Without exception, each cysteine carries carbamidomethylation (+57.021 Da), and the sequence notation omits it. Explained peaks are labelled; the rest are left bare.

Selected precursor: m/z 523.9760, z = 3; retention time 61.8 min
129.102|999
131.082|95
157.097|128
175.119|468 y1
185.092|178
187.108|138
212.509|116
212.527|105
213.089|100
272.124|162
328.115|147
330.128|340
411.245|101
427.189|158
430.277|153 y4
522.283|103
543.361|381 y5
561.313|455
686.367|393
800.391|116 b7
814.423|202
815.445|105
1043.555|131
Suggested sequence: AEQSRLDKVIALAR, highly likely, 90%
Modified residues: none
Calculated mass: 1568.8998 Da
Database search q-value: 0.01
Measured neutral mass: 1568.906 Da
Order not fixed by the main ion series: A1-D7, K8-V9, A11-A13

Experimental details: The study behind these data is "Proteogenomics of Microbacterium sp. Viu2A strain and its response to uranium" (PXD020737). Taxonomy: Microbacterium sp. Recorded for this sample: strain: Viu2A. Protein digestion was performed with trypsin. MS/MS acquired on Q Exactive HF.